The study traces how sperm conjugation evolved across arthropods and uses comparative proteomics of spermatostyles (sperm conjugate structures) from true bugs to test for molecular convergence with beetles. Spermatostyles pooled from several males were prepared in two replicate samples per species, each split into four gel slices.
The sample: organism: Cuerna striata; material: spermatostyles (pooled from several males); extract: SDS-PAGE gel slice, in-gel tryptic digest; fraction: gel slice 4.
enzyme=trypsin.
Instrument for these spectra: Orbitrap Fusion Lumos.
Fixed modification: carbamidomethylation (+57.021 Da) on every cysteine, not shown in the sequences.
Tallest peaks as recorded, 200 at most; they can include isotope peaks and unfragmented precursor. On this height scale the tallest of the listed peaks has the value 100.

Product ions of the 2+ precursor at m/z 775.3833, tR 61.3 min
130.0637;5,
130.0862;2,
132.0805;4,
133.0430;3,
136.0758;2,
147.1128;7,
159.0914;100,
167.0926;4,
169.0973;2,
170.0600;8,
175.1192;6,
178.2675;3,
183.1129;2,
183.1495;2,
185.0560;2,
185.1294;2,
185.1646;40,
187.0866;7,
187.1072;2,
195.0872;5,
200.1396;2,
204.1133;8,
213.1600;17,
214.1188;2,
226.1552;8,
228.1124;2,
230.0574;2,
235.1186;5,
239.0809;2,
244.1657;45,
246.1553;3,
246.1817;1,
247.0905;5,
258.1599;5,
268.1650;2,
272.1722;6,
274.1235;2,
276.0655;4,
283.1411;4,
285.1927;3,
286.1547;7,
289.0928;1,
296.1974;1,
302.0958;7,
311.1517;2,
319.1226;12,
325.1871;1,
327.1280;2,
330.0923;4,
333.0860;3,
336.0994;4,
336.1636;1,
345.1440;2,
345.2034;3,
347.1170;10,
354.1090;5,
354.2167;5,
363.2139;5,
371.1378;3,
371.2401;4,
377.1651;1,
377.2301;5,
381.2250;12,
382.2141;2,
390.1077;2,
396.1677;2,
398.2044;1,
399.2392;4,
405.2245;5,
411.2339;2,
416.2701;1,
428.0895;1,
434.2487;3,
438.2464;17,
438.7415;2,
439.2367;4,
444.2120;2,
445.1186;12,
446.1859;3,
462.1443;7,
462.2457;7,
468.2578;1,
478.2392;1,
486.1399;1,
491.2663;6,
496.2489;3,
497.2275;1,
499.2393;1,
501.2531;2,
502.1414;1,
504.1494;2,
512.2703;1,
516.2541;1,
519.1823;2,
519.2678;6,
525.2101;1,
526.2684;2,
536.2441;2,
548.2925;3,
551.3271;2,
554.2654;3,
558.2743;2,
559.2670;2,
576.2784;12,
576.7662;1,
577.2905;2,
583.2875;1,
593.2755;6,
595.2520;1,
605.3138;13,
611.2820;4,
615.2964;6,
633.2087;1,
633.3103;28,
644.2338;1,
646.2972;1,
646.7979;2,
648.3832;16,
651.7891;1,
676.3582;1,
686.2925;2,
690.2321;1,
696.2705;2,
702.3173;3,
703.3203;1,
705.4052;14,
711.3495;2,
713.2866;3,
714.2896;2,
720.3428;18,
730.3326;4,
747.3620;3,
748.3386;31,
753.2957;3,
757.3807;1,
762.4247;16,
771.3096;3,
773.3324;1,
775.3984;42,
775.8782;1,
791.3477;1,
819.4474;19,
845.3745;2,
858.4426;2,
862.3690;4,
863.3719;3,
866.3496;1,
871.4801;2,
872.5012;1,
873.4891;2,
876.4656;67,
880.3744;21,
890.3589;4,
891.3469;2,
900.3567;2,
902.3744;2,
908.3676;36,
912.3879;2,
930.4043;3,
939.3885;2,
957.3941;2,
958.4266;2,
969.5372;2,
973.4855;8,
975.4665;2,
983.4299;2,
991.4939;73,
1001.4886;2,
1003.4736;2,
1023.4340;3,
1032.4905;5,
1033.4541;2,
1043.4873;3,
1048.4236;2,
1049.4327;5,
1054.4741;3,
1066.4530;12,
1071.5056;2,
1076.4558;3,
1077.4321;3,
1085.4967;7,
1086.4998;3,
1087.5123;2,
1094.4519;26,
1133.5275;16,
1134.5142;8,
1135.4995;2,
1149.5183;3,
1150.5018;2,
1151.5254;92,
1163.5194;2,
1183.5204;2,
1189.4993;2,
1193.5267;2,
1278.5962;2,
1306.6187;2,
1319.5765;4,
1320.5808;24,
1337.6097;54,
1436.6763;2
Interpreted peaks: 147.1128 y1; 244.1657 y2; 381.2250 y3; 438.2464 y4; 551.3271 y5; 648.3832 y6; 705.4052 y7; 762.4247 y8; 819.4474 y9; 876.4656 y10; 438.7415 y10²⁺; 991.4939 y11; 496.2489 y11²⁺; 1151.5254 y12; 1337.6097 y13; 1436.6763 y14; 213.1600 b2; 399.2392 b3; 559.2670 b4; 902.3744 b9; 130.0862 y1-NH3; 226.1552 y2-H2O; 363.2139 y3-H2O; 973.4855 y11-H2O; 1320.5808 y13-NH3; 185.1646 a2; 371.2401 a3; 167.0926 int. GH-CO; 195.0872 int. GH; 235.1186 int. HP; 258.1599 int. VW-CO; 268.1650 int. GPL; 276.0655 int. CD; 286.1547 int. VW; 319.1226 int. WC-CO; 325.1871 int. GGPL; 333.0860 int. CDG; 347.1170 int. WC; 390.1077 int. CDGG; 405.2245 int. PLGH; 446.1859 int. VWC; 462.1443 int. WCD; 133.0430 imm(C(cam)); 159.0914 imm(W)
Candidate peptides:
* IVWCDGGGGPLGHPK: 0.99
Formula: C69H104N20O19S
Calculated mass: 1548.7507 Da
Error: +0.8 ppm
Intensity explained: 53%
Cleavages seen: 14 of 14
Order not shown by the fragments: none